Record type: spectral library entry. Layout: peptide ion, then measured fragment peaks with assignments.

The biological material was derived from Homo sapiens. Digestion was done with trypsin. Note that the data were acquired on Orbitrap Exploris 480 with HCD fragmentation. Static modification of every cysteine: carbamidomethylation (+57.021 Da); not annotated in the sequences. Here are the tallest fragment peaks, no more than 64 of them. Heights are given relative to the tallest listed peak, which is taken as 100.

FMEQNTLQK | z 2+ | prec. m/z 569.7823
120.081	63	imm F
124.208	4	?
129.103	18	y1-H2O
130.086	9	y1-NH3
147.114	13	y1
158.096	11	?
175.119	9	?
203.119	100	?
216.098	6	internal NT
226.155	8	?
226.687	16	?
226.717	9	?
239.144	4	?
243.109	5	internal QN
244.166	62	?
251.092	7	?
251.122	82	a2
257.162	10	y2-H2O
258.146	12	y2-NH3
261.092	5	internal ME
275.171	11	y2
279.117	13	b2
326.173	6	?
361.009	5	?
388.257	12	y3
403.443	4	?
437.178	8	?
438.168	5	?
440.217	5	?
455.189	8	?
456.249	6	?
473.203	5	internal EQNT
551.317	5	?
552.278	7	?
565.334	4	?
586.294	5	?
603.346	13	y5
713.392	5	y6-H2O
714.381	12	y6-NH3
731.402	12	y6
825.413	5	?
842.441	11	y7-H2O
843.422	10	y7-NH3
860.454	47	y7
991.496	10	y8
Probability correct: 0.99